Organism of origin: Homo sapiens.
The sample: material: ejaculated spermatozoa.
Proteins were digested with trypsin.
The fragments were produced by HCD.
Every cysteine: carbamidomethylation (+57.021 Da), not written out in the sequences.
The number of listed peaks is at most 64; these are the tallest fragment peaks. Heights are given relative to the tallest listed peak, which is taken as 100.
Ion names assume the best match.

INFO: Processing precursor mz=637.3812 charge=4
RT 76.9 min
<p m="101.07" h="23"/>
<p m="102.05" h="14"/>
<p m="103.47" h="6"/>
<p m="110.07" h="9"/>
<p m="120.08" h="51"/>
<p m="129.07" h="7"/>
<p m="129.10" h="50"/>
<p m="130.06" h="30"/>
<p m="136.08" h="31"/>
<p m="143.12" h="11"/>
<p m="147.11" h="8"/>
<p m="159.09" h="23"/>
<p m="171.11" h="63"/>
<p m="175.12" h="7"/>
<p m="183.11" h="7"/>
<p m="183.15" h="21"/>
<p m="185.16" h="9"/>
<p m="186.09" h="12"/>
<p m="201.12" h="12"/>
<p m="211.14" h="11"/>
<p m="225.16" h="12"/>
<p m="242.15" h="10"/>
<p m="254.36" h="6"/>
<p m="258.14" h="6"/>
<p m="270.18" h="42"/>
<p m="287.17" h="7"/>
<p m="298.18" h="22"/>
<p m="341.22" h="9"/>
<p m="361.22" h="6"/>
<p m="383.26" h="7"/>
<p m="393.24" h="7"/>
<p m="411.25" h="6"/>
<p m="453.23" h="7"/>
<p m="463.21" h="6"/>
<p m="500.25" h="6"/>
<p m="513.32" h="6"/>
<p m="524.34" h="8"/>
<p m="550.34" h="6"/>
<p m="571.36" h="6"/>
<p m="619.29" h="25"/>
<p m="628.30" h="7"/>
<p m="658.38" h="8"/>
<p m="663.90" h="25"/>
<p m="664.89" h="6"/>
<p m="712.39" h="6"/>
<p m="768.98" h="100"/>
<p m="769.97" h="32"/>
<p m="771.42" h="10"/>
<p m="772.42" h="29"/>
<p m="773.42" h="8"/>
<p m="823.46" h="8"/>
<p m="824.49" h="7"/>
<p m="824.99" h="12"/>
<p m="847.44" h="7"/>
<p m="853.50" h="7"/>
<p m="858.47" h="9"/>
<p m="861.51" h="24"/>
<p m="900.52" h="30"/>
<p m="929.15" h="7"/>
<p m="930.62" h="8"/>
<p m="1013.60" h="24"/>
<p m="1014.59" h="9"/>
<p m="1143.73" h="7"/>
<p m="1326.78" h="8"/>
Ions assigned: y(1) +R (175.12) | y(3) +VS (361.22) | y(5) +PL (571.36) | y(6) +S (658.38) | y(7) +N (772.42) | y(8) +K (900.52) | y(9) +L (1013.60) | y(12) +SLL (1326.78) | y(12)(2+) (663.90) | y(14)(2+) +PL (768.98) | y(16)(2+) +GQ (861.51) | b(2) +VA (171.11) | b(3) +V (270.18) | b(4) +L (383.26) | b(9) (712.39) | y(15)-NH3(2+) (824.49) | a(2) (143.12) | LGA internal (242.15) | PLS internal (298.18) | AVLG internal (341.22) | PLSLL internal (524.34) | Imm-Q (101.07) | y(15)-NH3(2+)+i (824.99)
Possible identities:
* VAVLGASGGIGQPLSLLLKNSPLVSR, probability 0.99
Mass error: +0.1 ppm
Matched intensity: 48%
Source protein: Malate dehydrogenase, mitochondrial (MDH2, P40926)
Position in protein: 27-52
Residues the ladder does not order: V1-A2, G5-G9, G11-Q12, P13-L14, S15-L17, P22-L23, V24-S25